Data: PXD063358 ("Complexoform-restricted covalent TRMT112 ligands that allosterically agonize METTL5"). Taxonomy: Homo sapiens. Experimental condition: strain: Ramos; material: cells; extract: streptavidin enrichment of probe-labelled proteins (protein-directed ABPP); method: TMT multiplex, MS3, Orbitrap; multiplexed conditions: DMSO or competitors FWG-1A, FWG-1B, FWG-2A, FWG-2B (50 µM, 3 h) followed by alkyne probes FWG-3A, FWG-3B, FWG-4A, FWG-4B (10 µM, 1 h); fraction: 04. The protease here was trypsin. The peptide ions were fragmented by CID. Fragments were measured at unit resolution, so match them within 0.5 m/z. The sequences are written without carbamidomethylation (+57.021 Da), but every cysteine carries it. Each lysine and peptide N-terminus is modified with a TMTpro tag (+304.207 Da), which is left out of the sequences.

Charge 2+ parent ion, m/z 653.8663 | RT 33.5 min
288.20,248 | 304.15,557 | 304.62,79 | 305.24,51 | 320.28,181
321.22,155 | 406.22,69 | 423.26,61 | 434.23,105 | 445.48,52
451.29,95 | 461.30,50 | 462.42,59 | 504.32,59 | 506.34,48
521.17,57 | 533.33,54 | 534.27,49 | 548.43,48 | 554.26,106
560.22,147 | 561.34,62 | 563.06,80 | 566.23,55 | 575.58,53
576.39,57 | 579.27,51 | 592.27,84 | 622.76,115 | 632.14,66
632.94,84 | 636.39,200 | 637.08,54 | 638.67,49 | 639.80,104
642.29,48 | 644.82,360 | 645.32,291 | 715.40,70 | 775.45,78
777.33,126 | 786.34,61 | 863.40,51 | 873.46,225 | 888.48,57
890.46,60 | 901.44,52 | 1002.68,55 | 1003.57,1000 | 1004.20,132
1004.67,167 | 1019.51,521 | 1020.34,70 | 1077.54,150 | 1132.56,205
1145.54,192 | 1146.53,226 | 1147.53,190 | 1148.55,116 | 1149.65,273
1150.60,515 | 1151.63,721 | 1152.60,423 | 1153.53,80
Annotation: {"b7": 1019.51, "precursor-18(2+)": 644.82, "y2": 288.20, "y8": 873.46, "b8": 1132.56, "b5": 777.33, "b1": 434.23, "b3": 592.27, "y6": 715.40, "b7 iso1": 1020.34, "a1": 406.22, "y7": 786.34, "b6": 890.46, "b2": 521.17}
Rank 1: ESAGQLEIR (99%)
Mods: only the fixed ones
Formula: C49[13C]7H96N14[15N]2O19
Calculated monoisotopic mass: 1305.7213 Da
Mass error: -2.5 ppm
Bond coverage: 7 of 8
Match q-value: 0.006
Source protein: UDP-N-acetylglucosamine transferase subunit ALG13 (ALG13, Q9NP73)
Protein's organism: Homo sapiens
Neutral mass: 1305.718 Da